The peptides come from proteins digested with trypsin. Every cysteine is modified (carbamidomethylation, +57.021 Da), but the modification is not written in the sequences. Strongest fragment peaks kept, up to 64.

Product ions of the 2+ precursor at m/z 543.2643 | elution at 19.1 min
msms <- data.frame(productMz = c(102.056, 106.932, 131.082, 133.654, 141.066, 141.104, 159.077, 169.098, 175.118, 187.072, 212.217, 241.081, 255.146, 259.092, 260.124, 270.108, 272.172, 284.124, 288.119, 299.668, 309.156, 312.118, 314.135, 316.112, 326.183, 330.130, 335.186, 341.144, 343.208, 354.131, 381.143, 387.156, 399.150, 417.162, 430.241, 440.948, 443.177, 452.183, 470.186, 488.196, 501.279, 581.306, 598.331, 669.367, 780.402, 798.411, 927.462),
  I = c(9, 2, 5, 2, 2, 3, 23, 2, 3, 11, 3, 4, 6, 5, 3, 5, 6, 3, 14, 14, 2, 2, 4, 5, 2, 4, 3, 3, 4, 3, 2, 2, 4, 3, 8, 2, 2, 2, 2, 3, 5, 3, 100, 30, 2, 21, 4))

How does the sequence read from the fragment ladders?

Precursor: m/z 543.2643; charge: 2+; neutral mass: 1084.514 Da.

y ions in order from the C-terminus, measured from water plus a proton (19.018):
y1 175.118: +156.100 = R
y2 272.172: +97.054 = P
y3 343.208: +71.036 = A
y4 430.241: +87.033 = S
y5 501.279: +71.038 = A
y6 598.331: +97.052 = P
y7 669.367: +71.036 = A
y8 798.411: +129.044 = maybe E
y9 927.462: +129.051 = E
The whole peptide (MH+) lies 158.06 above the last y ion, matching a gap that could be A + S, or G + T

b ions read from the N-terminal end; the starting point is a proton (1.007):
b2 159.077: +158.070 = a gap that could be A + S, or G + T
b3 288.119: +129.042 = E
b4 417.162: +129.043 = maybe E
b5 488.196: +71.034 = A

Together the steps give <gap 158.070>E<gap 129.043>APASAPR, with each open stretch written as its mass.

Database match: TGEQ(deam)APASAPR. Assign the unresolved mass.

The gap of 158.070 is TG, calculated 158.069.
The gap of 129.043 is Q(deam), calculated 129.043.
Whole peptide: calculated 1084.515 Da, measured 1084.514.

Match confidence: 99%
Fragment annotation: 175.12 -> y1+ | 272.17 -> y2+ | 343.21 -> y3+ | 430.24 -> y4+ | 501.28 -> y5+ | 598.33 -> y6+ | 299.67 -> y6++ | 669.37 -> y7+ | 335.19 -> y7++ | 798.41 -> y8+ | 927.46 -> y9+ | 159.08 -> b2+ | 288.12 -> b3+ | 417.16 -> b4+ | 488.20 -> b5+ | 255.15 -> y2-NH3+ | 326.18 -> y3-NH3+ | 581.31 -> y6-NH3+ | 780.40 -> y8-H2O+ | 141.07 -> b2-H2O+ | 270.11 -> b3-H2O+ | 399.15 -> b4-H2O+ | 470.19 -> b5-H2O+ | 131.08 -> a2+ | 260.12 -> a3+ | 141.10 -> internal AP-CO | 169.10 -> internal AP | 187.07 -> internal GE | 241.08 -> internal EQ(deam)-H2O | 259.09 -> internal EQ(deam) | 312.12 -> internal EQ(deam)A-H2O | 316.11 -> internal GEQ(deam) | 330.13 -> internal EQ(deam)A | 102.06 -> imm. E